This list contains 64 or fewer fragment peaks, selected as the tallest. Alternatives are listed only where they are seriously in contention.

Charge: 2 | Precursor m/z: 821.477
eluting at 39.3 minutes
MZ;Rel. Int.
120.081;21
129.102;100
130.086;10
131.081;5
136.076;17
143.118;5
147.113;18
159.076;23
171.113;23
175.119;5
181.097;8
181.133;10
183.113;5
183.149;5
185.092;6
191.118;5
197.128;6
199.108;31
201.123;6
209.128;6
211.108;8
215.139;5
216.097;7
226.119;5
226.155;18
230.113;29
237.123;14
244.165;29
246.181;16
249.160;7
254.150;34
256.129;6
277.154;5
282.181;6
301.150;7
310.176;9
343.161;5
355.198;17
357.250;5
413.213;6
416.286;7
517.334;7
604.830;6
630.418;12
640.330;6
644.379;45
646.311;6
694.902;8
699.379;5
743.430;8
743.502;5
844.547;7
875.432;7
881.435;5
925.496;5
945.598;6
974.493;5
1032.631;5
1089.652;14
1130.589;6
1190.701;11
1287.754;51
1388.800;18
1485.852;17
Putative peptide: [Carbamidomethyl]-VPTPTGSTTILTAVVK
Reliability: 65%
Runners-up: something unlisted [35%]
Fragment matches:
- a1, 129.102
- y13, 1287.754
- y13^2, 644.379
- b2, 254.150
- int(PT), 199.108
- int(AV), 171.113
- int(TG), 159.076
- y14, 1388.800
- y1, 147.113
- a2, 226.155
- y15, 1485.852
- b3, 355.198
- y2, 246.181
- y11, 1089.652
- y6, 630.418
- y12, 1190.701
- y1-NH3, 130.086
- int(PT-H2O), 181.097
- y14^2, 694.902
- y15^2, 743.430
- y5, 517.334
- y8, 844.547
- y4, 416.286
- y9, 945.598
- int(TI-H2O), 197.128
- int(PTG), 256.129
- int(AV-CO), 143.118
- int(TI), 215.139
- y7, 743.502
- int(PTGS), 343.161
- int(TG-CO), 131.081
- y10, 1032.631
- b9-H2O, 881.435

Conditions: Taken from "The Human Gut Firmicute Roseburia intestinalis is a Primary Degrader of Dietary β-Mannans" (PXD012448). Sample origin: Roseburia intestinalis L1-82. Enzymatic digestion was performed using trypsin. Mass spectrometer: Q Exactive. Fragmentation method: HCD.